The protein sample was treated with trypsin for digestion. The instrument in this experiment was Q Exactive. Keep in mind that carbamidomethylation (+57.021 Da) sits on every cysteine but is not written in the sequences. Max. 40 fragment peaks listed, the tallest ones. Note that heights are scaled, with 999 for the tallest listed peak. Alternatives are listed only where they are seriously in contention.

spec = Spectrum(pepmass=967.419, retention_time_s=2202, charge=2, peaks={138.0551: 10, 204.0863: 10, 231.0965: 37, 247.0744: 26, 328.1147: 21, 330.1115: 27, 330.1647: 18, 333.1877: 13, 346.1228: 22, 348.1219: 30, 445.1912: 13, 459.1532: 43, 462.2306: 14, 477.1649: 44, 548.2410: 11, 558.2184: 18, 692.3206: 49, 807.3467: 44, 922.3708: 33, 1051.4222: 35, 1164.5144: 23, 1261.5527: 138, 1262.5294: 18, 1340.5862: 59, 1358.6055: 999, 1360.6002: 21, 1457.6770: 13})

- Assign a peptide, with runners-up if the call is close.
  #1 MDTEVPPLEDDTEEASR (very high)

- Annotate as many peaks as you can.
  int(TE) at 231.0965 | b2 at 247.0744 | int(DTE-H2O) at 328.1147 | b3-H2O at 330.1115 | int(TEV) at 330.1647 | y3 at 333.1877 | int(DTE) at 346.1228 | b3 at 348.1219 | int(DTEV) at 445.1912 | b4-H2O at 459.1532 | y4 at 462.2306 | b4 at 477.1649 | b5-H2O at 558.2184 | y6 at 692.3206 | y7 at 807.3467 | y8 at 922.3708 | y9 at 1051.4222 | y11 at 1261.5527 | y12-H2O at 1340.5862 | y12 at 1358.6055 | y13 at 1457.6770

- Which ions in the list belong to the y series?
  y3, y4, y6, y7, y8, y9, y11, y12 and y13.

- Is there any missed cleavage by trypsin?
  It has none.

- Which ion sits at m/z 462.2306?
  The peak at m/z 462.2306 comes from y4, that is, the last 4 residues (EASR), charge 1+.